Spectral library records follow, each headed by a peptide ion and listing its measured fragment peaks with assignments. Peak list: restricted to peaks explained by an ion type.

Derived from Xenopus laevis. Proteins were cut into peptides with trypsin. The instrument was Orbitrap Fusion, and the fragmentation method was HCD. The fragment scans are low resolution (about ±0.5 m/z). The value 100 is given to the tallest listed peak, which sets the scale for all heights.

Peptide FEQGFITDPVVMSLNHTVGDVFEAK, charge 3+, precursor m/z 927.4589
120.18	57	imm. F
129.16	47	y1-H2O
147.07	16	y1
201.20	16	y2-NH3
218.11	32	y2
249.09	39	a2
277.16	41	b2
405.21	15	b3
444.14	15	b4-H2O or y12^3
462.20	14	b4
494.19	18	y4
593.42	12	y5
709.13	13	y13^2
765.39	24	y7
774.52	16	y14^2
815.08	8	y15-H2O^2
823.78	13	y15^2
864.40	13	y8
922.17	100	y17^2
979.71	30	y18^2
1030.46	37	y19^2
1086.85	30	y20^2
1102.49	19	y10
1103.60	11	y10 iso1
1160.58	20	y21^2
1216.58	17	y11
1416.73	23	y13
1417.70	12	y13 iso1
1530.74	8	y14-NH3
1547.80	13	y14
1646.78	11	y15
1647.83	4	y15 iso1
Confidence: 0.99

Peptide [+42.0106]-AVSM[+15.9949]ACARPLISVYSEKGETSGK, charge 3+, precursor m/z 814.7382
129.07	90	y1-H2O
136.14	51	imm. Y
147.12	32	y1
213.13	33	b2
282.03	40	b3-H2O
300.14	52	b3
447.28	37	b4
578.28	39	y6
603.26	45	b6-H2O
744.25	100	y21^3
777.50	65	y22^3
922.45	29	y9
963.36	46	y18^2
998.83	68	y19^2
1040.48	60	b10-H2O
1072.47	70	y20^2
1085.36	48	y10
1271.60	25	y12
1357.51	24	b13
1384.72	16	y13
Confidence: 0.98

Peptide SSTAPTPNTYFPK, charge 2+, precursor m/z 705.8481
129.08	55	y1-H2O
136.04	21	imm. Y
147.12	23	y1 or a2
244.17	34	y2
258.08	82	b3-H2O
276.03	23	b3
329.08	30	b4-H2O
347.20	11	b4
391.22	14	y3
484.43	11	y8^2
532.67	15	y9^2
568.24	9	y10^2
642.37	16	b7
866.44	61	y7
867.46	39	y7 iso1
967.38	9	y8
968.45	6	y8 iso1
1064.44	100	y9
1065.47	85	y9 iso1
1117.63	6	y10-H2O
1135.56	13	y10
1136.54	5	y10 iso1
1236.65	5	y11
1237.49	3	y11 iso1
Confidence: 0.99